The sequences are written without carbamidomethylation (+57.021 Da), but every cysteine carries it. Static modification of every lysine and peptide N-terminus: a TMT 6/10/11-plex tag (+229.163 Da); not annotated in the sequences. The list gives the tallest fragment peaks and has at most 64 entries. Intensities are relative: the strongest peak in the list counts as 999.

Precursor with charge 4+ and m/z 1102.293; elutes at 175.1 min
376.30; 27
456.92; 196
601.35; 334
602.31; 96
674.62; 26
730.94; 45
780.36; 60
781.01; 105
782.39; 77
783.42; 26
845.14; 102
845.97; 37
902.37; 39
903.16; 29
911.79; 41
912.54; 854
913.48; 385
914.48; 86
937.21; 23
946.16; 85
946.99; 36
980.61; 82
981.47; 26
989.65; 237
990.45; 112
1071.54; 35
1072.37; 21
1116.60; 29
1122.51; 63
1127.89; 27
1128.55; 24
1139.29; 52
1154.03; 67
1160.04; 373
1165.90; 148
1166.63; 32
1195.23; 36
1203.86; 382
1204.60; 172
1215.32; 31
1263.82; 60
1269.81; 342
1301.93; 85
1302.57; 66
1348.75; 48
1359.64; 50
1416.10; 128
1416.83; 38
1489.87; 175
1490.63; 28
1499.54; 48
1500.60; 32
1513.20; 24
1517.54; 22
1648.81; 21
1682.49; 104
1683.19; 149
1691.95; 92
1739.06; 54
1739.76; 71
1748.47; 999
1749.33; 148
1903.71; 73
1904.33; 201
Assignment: VEQPVPDHSELVEDSSPDSEPVDLFSDDSIPDVPQK
Confidence in the match: strong, 90%
Theoretical neutral mass: 4405.1379 Da
Explained intensity: 44%
Bond coverage: 15 of 35
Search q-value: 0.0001
From protein: Reticulon-4 (RTN4, Q9NQC3)
Position in protein: 724-759
Protein's organism: Homo sapiens
Peak identities:
376.30; 27 (y1)
456.92; 196 (y6^2)
601.35; 334 (y3)
602.31; 96 (y3+i)
674.62; 26 (b10^2)
730.94; 45 (b11^2)
780.36; 60 (none)
781.01; 105 (none)
782.39; 77 (b5)
783.42; 26 (b5+i)
845.14; 102 (b13^2)
845.97; 37 (none)
902.37; 39 (b14^2)
903.16; 29 (none)
911.79; 41 (none)
912.54; 854 (y6)
913.48; 385 (y6+i)
914.48; 86 (none)
937.21; 23 (none)
946.16; 85 (b15^2)
946.99; 36 (none)
980.61; 82 (b16-18^2)
981.47; 26 (none)
989.65; 237 (b16^2)
990.45; 112 (none)
1071.54; 35 (none)
1072.37; 21 (none)
1116.60; 29 (none)
1122.51; 63 (none)
1127.89; 27 (none)
1128.55; 24 (none)
1139.29; 52 (b19^2)
1154.03; 67 (none)
1160.04; 373 (none)
1165.90; 148 (none)
1166.63; 32 (y19^2)
1195.23; 36 (none)
1203.86; 382 (b20^2)
1204.60; 172 (none)
1215.32; 31 (y20^2)
1263.82; 60 (none)
1269.81; 342 (none)
1301.93; 85 (b22^2)
1302.57; 66 (none)
1348.75; 48 (none)
1359.64; 50 (none)
1416.10; 128 (b24^2)
1416.83; 38 (none)
1489.87; 175 (none)
1490.63; 28 (none)
1499.54; 48 (none)
1500.60; 32 (none)
1513.20; 24 (none)
1517.54; 22 (none)
1648.81; 21 (none)
1682.49; 104 (b29-18^2)
1683.19; 149 (none)
1691.95; 92 (none)
1739.06; 54 (none)
1739.76; 71 (none)
1748.47; 999 (none)
1749.33; 148 (none)
1903.71; 73 (none)
1904.33; 201 (none)

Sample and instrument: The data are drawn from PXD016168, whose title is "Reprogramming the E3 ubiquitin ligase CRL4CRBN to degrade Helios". The sample analysed here came from Homo sapiens. Protein digestion was performed with trypsin. Recorded with CID fragmentation (instrument: Orbitrap Fusion Lumos). Fragment masses are of low resolution, good to about 0.5 m/z.